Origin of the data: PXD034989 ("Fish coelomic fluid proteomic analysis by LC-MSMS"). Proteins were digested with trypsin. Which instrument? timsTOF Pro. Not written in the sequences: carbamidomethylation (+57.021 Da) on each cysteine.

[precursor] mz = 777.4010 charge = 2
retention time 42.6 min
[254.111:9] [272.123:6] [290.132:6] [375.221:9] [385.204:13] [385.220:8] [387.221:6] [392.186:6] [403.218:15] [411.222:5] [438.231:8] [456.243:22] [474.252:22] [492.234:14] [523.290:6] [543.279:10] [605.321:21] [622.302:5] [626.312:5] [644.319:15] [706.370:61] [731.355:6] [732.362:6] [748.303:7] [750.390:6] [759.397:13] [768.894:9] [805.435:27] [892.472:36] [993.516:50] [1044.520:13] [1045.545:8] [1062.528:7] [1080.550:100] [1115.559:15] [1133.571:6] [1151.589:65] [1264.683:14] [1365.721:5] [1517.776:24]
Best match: STTLASTSVTLTSER - 99%
Modifications: none
Calculated mass: 1552.7944 Da
Bonds covered: 10 of 14
From protein: Complement C3-like (LOC116064053, A0A8D0AA77)
Position in protein: 68-82
Residues whose order the peaks leave open: S1-T2, T12-R15
Peaks accounted for: 1080.550 y10, 1151.589 y11, 706.370 y6, 993.516 y9, 892.472 y8, 805.435 y7, 456.243 b5-H2O, 474.252 b5, 605.321 y5, 403.218 b4, 644.319 b7-H2O, 492.234 y4, 1264.683 y12, 385.204 b4-H2O, 543.279 b6-H2O, 375.221 a4, 768.894 parent-NH3^2, 438.231 y8-NH3^2, 1062.528 y10-H2O, 290.132 b3, 1133.571 y11-H2O, 272.123 b3-H2O, 387.221 internal TTLA, 731.355 b8-H2O, 1365.721 y13